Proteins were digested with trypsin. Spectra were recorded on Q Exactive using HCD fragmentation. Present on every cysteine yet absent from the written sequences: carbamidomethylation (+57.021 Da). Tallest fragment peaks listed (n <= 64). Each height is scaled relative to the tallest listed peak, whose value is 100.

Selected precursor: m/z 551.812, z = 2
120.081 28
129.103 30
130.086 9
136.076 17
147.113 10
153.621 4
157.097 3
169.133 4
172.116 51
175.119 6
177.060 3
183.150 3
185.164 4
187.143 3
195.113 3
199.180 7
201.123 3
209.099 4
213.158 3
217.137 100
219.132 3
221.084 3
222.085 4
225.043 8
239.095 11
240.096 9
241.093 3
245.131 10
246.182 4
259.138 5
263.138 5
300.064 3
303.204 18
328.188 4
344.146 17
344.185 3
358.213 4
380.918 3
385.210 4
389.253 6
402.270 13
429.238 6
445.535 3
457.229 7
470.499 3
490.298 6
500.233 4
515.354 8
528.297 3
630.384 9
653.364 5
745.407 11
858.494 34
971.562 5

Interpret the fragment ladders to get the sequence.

A neutral mass of 1101.609 Da follows from the precursor at m/z 551.812 with charge 2+.

y ladder (C-terminus first), start = water + proton (19.018):
y1 147.113: +128.095 = K
y2 246.182: +99.069 = V
y3 303.204: +57.022 = G
y4 402.270: +99.066 = V
y5 515.354: +113.084 = L/I
y6 630.384: +115.030 = D
y7 745.407: +115.023 = D
y8 858.494: +113.087 = L/I
y9 971.562: +113.068 = L/I
Gap between the last y ion and the whole peptide (MH+): 131.05 = M

Stepping through the b ions from the N-terminus, beginning from a proton (1.007):
b2 245.131: +244.124 = a gap that fits F + P, or L/I + M (order open)
b3 358.213: +113.082 = L/I

Peptide: MILDDIVGVK | calculated mass: 1101.610 Da. The masses do not tell L from I, so that choice is not read from the ladders.

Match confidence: firm
Explained peaks: 129.10 (y1-H2O); 130.09 (y1-NH3); 147.11 (y1); 157.10 (int(VG)); 185.16 (int(IV-CO)); 213.16 (int(IV)); 217.14 (a2); 245.13 (b2); 246.18 (y2); 303.20 (y3); 328.19 (int(DIV)); 344.15 (int(LDD)); 358.21 (b3); 385.21 (int(DIVG)); 402.27 (y4); 457.23 (int(ILDD)); 515.35 (y5); 630.38 (y6); 745.41 (y7); 858.49 (y8); 971.56 (y9)